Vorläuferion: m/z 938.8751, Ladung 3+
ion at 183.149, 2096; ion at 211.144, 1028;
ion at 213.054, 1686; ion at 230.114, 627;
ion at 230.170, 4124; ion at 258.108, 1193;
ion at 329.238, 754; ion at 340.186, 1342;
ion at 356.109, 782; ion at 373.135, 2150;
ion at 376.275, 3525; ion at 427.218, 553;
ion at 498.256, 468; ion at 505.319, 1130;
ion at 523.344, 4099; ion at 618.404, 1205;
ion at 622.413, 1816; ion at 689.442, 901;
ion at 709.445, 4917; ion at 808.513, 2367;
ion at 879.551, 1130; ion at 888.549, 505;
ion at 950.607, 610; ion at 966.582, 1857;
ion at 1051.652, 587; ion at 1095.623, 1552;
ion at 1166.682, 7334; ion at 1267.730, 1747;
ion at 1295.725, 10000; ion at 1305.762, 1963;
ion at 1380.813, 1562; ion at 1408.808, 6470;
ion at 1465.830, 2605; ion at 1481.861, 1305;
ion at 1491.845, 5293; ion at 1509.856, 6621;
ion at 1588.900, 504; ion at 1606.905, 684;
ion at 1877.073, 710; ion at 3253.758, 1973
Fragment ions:
376.28: y1
523.34: y2
622.41: y3
709.45: y4
808.51: y5
879.55: y6
966.58: y7
1095.62: y8
1305.76: y10
329.24: b1
950.61: b4
1051.65: b5
1166.68: b6
1295.73: b7
1408.81: b8
1509.86: b9
1606.91: b10
1491.85: b9-H2O
1588.90: b10-H2O
1267.73: a7
1380.81: a8
1481.86: a9
183.15: int. PI-CO
211.14: int. PI
340.19: int. PIE
427.22: int. PIES
498.26: int. PIESA
230.17: whole tag
Proposed sequence: [+229.1629]-VK[+229.1629]TYTDELTPIESAVSVFK[+229.1629] [near certain]
Modified residues: a TMT 6/10/11-plex tag on the N-terminus, a TMT 6/10/11-plex tag on K2 and a TMT 6/10/11-plex tag on K19
Formula: C121[13C]12H215N24[15N]3O38
Calculated monoisotopic mass: 2813.6035 Da
Matched intensity: 83%
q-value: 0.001
Protein's organism: Homo sapiens
Precursor neutral mass: 2813.603 Da
Order not fixed by the main ion series: K2-Y4

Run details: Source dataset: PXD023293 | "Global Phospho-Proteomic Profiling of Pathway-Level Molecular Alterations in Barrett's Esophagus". This sample is of Homo sapiens origin. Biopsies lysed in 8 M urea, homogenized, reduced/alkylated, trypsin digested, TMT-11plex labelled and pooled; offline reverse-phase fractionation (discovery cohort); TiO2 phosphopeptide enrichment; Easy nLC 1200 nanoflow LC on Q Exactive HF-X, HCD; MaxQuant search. Experimental condition: material: esophageal biopsy; multiplexed: Barrett's esophagus, paired adjacent normal and non-Barrett's control biopsies. The protease here was trypsin. The mass spectrometer used for acquisition was Q Exactive HF-X. Where isotope peaks gave a fragment's charge, it was converted to its singly charged m/z.